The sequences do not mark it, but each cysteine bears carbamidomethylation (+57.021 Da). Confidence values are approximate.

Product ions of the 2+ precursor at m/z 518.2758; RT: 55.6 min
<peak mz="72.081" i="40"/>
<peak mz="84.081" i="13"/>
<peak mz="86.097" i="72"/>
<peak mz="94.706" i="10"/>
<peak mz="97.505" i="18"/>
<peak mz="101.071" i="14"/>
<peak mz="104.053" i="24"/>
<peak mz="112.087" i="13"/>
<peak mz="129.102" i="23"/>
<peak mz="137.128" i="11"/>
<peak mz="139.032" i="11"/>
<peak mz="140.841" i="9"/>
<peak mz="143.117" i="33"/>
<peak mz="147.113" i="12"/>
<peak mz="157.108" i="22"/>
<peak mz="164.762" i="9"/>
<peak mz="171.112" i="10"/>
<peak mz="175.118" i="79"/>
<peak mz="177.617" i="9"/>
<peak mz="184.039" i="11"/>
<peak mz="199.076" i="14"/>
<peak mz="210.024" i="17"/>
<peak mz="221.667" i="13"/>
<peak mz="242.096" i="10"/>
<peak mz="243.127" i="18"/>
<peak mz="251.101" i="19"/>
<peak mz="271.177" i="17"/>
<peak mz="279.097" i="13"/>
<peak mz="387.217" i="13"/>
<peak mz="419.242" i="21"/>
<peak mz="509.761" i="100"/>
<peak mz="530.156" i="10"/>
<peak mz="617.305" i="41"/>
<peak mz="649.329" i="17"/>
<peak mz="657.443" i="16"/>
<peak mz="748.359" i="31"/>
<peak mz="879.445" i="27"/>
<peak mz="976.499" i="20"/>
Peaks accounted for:
175.118: y1+ +R
419.242: y3+ +MI
649.329: y5+ +TE
879.445: y7+ +MV
387.217: b3+ +RMV
617.305: b5+ +TE
748.359: b6+ +M
157.108: y1-H2O+
271.177: y2-NH3+
509.761: prec-NH3++
72.081: immonium V
86.097: immonium L/I
104.053: immonium M
112.087: immonium R-NH3
Likeliest peptide: RMVTEMIR
Posterior probability: 95%
Modifications: none | Theoretical neutral mass: 1034.5365 Da | Precursor error: +0.5 ppm | Intensity explained: 60% | Bond coverage: 5 of 7 | Neutral mass: 1034.537 Da | Residues the ladder does not order: M2-V3, T4-E5

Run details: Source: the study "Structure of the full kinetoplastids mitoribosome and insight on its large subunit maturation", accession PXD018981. Species in the dataset: Leishmania tarentolae and Trypanosoma cruzi cruzi. The digesting enzyme was trypsin. The measurements were made on Q Exactive.